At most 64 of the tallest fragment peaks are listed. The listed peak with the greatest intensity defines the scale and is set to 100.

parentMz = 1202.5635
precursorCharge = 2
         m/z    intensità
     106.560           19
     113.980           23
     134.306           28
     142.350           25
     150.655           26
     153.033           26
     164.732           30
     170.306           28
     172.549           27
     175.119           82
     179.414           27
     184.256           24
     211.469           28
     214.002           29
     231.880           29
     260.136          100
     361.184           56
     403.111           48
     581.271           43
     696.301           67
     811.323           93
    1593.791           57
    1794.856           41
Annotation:
260.14	b1
811.32	b6
175.12	y1
696.30	b5
1593.79	y13
361.18	b2
581.27	b4
Suggested sequence: [iTRAQ4plex]-DTYGDDPVSNQNIQYFLDR
Match confidence: fairly high
Backbone bonds with an ion: 6 of 18 | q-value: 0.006 | From protein: [Pyruvate dehydrogenase (acetyl-transferring)] kinase isozyme 2, mitochondrial (Pdk2, Q9JK42) | Measured neutral mass: 2403.112 Da | Order not fixed by the main ion series: Y3-G4, P7-D18

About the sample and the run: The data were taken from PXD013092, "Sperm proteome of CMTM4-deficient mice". Sample source (organism): Mus musculus. Experimental condition: material: sperm; itraq mix: Cmtm4 knockout and wild type. Protease for the digest: trypsin. Analysis was carried out on Q Exactive.